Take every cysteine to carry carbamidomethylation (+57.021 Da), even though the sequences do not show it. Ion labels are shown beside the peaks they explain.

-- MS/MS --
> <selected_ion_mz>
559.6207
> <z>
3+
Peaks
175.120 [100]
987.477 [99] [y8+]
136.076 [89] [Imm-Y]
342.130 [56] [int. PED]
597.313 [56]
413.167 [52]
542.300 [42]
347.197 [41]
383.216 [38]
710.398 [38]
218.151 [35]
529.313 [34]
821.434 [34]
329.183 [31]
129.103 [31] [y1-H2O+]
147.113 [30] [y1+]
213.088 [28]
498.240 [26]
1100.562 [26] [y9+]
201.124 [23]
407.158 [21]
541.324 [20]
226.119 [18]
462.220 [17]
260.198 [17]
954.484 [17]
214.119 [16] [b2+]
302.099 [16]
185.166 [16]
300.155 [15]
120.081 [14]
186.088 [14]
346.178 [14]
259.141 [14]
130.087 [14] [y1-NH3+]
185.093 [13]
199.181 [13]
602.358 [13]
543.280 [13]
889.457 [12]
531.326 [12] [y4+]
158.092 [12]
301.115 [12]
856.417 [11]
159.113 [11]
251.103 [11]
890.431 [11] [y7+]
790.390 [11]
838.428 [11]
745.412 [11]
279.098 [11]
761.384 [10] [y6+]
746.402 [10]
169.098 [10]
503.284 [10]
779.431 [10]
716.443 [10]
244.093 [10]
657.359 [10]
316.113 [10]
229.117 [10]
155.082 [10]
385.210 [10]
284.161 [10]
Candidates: {"VNYTVLPEDDLRDK": "99%"}
PTMs: none | Formula: C73H117N19O26 | Calculated mass: 1675.8417 Da | Intensity explained: 27% | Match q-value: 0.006 | From protein: Maltose ABC transporter periplasmic protein (SRIMR7_38225, A0ABY3ZE16) | Protein positions: 85-98 | Organism: Streptomyces rimosus | Observed mass: 1675.840 Da | Residues whose order the peaks leave open: V1-N2, Y3-V5, L11-D13

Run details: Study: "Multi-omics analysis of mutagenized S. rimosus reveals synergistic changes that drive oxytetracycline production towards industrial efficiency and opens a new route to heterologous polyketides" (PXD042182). This one is from Streptomyces rimosus subsp. rimosus. Sample details: material: cells. Enzyme used for proteolysis: trypsin. For these measurements the instrument was Q Exactive HF. Note that fragments of known charge are reported as if singly charged.